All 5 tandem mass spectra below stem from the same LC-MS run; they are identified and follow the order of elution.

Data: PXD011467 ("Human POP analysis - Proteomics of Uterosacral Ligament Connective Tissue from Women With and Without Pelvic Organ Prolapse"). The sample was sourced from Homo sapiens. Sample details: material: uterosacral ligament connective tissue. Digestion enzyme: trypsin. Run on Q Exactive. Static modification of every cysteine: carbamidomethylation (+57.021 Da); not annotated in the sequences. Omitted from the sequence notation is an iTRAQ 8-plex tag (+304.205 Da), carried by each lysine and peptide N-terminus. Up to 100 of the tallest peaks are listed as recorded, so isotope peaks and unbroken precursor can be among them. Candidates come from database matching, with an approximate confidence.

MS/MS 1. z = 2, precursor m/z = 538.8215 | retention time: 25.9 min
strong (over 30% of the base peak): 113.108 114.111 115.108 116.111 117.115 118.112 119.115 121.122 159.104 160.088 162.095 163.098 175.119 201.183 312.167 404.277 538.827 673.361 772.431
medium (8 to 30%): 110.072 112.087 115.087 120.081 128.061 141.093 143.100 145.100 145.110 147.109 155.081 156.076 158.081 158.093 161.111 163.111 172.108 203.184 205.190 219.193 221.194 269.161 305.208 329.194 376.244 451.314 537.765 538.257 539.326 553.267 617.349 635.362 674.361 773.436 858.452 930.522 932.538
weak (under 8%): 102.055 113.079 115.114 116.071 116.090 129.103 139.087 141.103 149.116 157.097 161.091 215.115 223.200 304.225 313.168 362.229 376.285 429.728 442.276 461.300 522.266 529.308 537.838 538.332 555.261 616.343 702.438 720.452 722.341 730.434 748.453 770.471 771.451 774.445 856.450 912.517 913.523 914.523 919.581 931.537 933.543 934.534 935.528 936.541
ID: VGSSLPGR
Certainty: 99%
Interpreted peaks: imm. R-17 112.087 | reporter 113.108 | reporter 114.111 | reporter 115.108 | reporter 115.114 | reporter 116.111 | reporter 117.115 | reporter 118.112 | reporter 119.115 | reporter 121.122 | y1-17 158.093 | y1 175.119 | y2-17 215.115 | y3-17 312.167 | y3-17 13C 313.168 | y3 329.194 | a1 376.285 | b1 404.277 | y4 442.276 | b2 461.300 | y5 529.308 | y6 616.343 | b4-18 617.349 | b4 635.362 | y7 673.361 | y7 13C 674.361 | a5 720.452 | b5-18 730.434 | b5 748.453

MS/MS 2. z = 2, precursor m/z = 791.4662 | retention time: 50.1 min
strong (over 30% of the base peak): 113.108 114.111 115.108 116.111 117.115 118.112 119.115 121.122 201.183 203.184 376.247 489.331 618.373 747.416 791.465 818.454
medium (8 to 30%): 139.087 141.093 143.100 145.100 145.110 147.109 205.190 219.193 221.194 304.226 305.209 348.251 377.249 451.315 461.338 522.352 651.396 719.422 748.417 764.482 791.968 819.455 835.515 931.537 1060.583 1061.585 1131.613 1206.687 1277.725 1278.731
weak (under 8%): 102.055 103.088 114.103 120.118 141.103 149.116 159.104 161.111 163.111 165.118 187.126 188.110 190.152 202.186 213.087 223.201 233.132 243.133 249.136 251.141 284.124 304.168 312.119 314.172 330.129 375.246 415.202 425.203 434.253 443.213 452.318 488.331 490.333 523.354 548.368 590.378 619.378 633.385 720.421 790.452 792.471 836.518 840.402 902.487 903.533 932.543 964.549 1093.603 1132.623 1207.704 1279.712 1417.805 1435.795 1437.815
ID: ALEEALEAK
Certainty: 99%
Interpreted peaks: imm. E 102.055 | reporter 113.108 | reporter 114.103 | reporter 114.111 | reporter 115.108 | reporter 116.111 | reporter 117.115 | reporter 118.112 | reporter 119.115 | reporter 120.118 | reporter 121.122 | int(LE) 243.133 | cleaved tag 305.209 | int(EEA-18) 312.119 | int(EAL) 314.172 | int(EEA) 330.129 | a1 348.251 | b1 376.247 | b1 13C 377.249 | int(LEEA) 443.213 | y1 451.315 | y1 13C 452.318 | a2 461.338 | b2 489.331 | b2 13C 490.333 | y2 522.352 | y2 13C 523.354 | a3 590.378 | b3 618.373 | b3 13C 619.378 | y3-18 633.385 | y3 651.396 | a4 719.422 | a4 13C 720.421 | b4 747.416 | b4 13C 748.417 | y4 764.482 | p^2+ 791.465 | p^2+ 13C 791.968 | p^2+ 13C2 792.471 | b5 818.454 | b5 13C 819.455 | y5 835.515 | y5 13C 836.518 | b6 931.537 | b6 13C 932.543 | y6 964.549 | b7 1060.583 | b7 13C 1061.585 | y7 1093.603 | b8 1131.613 | b8 13C 1132.623 | y8 1206.687

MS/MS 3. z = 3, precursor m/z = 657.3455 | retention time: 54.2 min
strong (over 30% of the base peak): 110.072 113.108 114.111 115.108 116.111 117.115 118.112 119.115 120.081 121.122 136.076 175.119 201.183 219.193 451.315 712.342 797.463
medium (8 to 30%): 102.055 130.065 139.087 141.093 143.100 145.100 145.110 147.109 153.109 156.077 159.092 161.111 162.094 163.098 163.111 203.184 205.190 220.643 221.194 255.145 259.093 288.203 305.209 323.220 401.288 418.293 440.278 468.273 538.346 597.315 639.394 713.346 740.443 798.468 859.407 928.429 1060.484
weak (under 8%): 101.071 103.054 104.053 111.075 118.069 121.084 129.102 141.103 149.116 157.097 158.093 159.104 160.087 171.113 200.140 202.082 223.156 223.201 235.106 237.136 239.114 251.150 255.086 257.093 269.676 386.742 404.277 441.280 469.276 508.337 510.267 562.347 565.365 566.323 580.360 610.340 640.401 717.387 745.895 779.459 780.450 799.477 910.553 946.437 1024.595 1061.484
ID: YEDFSNLGTTHLLR
Certainty: 99%
Interpreted peaks: imm. E 102.055 | imm. H 110.072 | imm. H 13C 111.075 | reporter 113.108 | reporter 114.111 | reporter 115.108 | reporter 116.111 | reporter 117.115 | reporter 118.112 | reporter 119.115 | reporter 121.122 | imm. Y 136.076 | y1-17 158.093 | y1 175.119 | y4^2+ 269.676 | y2 288.203 | y3 401.288 | a1 440.278 | a1 13C 441.280 | b1 468.273 | b1 13C 469.276 | y4 538.346 | b2 597.315 | y5 639.394 | y5 13C 640.401 | b3 712.342 | b3 13C 713.346 | y6 740.443 | y7-18 779.459 | y7-17 780.450 | y7 797.463 | y7 13C 798.468 | y7 13C2 799.477 | b4 859.407 | y8 910.553 | b5-18 928.429 | b5 946.437 | y9 1024.595 | b6 1060.484 | b6 13C 1061.484

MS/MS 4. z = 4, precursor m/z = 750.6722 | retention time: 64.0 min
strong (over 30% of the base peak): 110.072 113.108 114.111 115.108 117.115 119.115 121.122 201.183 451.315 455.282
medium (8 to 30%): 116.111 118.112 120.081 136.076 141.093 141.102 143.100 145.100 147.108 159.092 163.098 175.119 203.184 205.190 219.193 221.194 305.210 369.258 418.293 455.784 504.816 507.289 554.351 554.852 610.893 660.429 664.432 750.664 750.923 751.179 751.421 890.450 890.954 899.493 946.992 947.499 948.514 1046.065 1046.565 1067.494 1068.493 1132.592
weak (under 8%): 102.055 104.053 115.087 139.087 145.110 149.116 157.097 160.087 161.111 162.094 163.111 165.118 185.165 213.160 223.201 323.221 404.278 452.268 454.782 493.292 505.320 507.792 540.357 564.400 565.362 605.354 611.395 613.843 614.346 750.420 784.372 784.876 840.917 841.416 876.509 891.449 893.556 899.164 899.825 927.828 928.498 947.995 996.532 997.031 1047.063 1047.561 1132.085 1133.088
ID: KGDVVIVLTGWRPGSGFTNTMR
Certainty: 99%
Interpreted peaks: imm. M 104.053 | reporter 113.108 | reporter 114.111 | reporter 115.108 | reporter 116.111 | reporter 117.115 | reporter 118.112 | reporter 119.115 | reporter 121.122 | imm. W 159.092 | y1 175.119 | cleaved tag 305.210 | b1^2+ 369.258 | b3^2+ 455.282 | b3^2+ 13C 455.784 | b4^2+ 504.816 | b4^2+ 13C 505.320 | b5^2+ 554.351 | b5^2+ 13C 554.852 | b6^2+ 610.893 | b6^2+ 13C 611.395 | b7^2+ 660.429 | y14^2+ 784.372 | y14^2+ 13C 784.876 | y15^2+ 840.917 | y15^2+ 13C 841.416 | y16^2+ 890.450 | y16^2+ 13C 890.954 | y16^2+ 13C2 891.449 | y17^2+ 946.992 | y17^2+ 13C 947.499 | y17^2+ 13C2 947.995 | y18^2+ 996.532 | y18^2+ 13C 997.031 | y19^2+ 1046.065 | y19^2+ 13C 1046.565 | y19^2+ 13C2 1047.063 | y19^2+ 13C3 1047.561 | y10 1067.494 | y10 13C 1068.493 | y21^2+ 1132.085 | y21^2+ 13C 1132.592 | y21^2+ 13C2 1133.088

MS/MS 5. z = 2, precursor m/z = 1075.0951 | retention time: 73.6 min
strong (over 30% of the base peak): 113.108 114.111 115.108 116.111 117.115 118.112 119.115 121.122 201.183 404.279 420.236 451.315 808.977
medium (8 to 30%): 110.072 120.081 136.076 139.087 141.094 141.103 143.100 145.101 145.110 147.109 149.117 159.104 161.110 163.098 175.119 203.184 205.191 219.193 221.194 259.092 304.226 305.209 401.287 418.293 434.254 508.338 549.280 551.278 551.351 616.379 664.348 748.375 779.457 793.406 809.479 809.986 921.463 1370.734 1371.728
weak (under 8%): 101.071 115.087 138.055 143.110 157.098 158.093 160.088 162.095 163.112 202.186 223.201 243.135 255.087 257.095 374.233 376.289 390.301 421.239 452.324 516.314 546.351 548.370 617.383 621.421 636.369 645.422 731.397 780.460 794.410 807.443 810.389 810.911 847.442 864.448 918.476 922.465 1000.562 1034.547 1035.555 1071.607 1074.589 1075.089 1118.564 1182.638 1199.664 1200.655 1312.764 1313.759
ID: VFLDPNILSDDGTVALR
Certainty: 90%
Interpreted peaks: reporter 113.108 | reporter 114.111 | reporter 115.108 | reporter 116.111 | reporter 117.115 | reporter 118.112 | reporter 119.115 | reporter 121.122 | y1-17 158.093 | y1 175.119 | a1 376.289 | b1 404.279 | b2 551.351 | y6 616.379 | y6 13C 617.383 | y7 731.397 | b4 779.457 | b4 13C 780.460 | y16-18^2+ 864.448 | p^2+ 1075.089 | y13 1370.734 | y13 13C 1371.728